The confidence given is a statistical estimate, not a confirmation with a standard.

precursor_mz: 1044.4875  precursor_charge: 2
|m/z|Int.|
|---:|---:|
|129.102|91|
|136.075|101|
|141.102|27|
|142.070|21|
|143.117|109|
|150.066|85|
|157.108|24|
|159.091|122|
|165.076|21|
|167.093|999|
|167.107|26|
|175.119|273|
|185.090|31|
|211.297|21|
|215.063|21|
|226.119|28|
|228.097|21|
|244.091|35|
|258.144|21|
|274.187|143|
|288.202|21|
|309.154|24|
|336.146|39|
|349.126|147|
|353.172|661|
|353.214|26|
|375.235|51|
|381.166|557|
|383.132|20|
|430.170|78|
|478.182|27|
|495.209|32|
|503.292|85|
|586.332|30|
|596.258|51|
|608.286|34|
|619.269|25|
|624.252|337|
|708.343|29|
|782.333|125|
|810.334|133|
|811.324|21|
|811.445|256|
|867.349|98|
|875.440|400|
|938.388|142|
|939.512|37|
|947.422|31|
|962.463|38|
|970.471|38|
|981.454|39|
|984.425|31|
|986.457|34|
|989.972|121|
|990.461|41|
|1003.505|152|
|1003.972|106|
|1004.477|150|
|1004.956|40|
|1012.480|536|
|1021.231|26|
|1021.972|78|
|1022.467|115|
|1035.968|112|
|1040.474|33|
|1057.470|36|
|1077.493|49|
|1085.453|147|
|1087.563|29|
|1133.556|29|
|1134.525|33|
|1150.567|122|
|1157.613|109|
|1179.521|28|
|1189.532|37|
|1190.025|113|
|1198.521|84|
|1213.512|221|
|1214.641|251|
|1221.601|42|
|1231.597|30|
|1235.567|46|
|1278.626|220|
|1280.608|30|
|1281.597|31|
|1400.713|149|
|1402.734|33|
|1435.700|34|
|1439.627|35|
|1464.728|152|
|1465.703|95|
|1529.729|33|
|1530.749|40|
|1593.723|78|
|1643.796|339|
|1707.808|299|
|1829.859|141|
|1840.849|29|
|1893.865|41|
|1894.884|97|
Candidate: H(cam)WNEWGAFQPQM(ox)QSLR - more likely than not / (cam)-HWNEWGAFQPQM(ox)QSLR - less likely
The peaks do not settle the modification site.
Protein: Beta-crystallin B1 (CRYBB1, P53674)
Residues: 215-230
Species: Homo sapiens
Fragment ions (first sequence): 175.119 = y1+, 288.202 = y2+, 375.235 = y3+, 503.292 = y4+, 875.440 = y7+, 1003.505 = y8+, 1150.567 = y9+, 1221.601 = y10+, 1278.626 = y11+, 1707.808 = y14+, 1893.865 = y15+, 381.166 = b2+, 495.209 = b3+, 624.252 = b4+, 810.334 = b5+, 867.349 = b6+, 938.388 = b7+, 1085.453 = b8+, 1213.512 = b9+, 157.108 = y1-H2O+, 586.332 = y5-CH4SO+, 811.445 = y7-CH4SO+, 1400.713 = y12-CH4SO+, 1643.796 = y14-CH4SO+, 1829.859 = y15-CH4SO+, 478.182 = b3-NH3+, 167.093 = a1+, 353.172 = a2+, 596.258 = a4+, 782.333 = a5+, 1012.480 = p-CH4SO++, 1035.968 = p-NH3++, 226.119 = int QP, 244.091 = int NE, 430.170 = int WNE, 159.091 = immonium W

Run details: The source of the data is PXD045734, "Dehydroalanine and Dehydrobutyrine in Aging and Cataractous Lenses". Organism(s): Homo sapiens. Proteins were cut into peptides with trypsin. Precursors were fragmented using HCD; instrument: Q Exactive.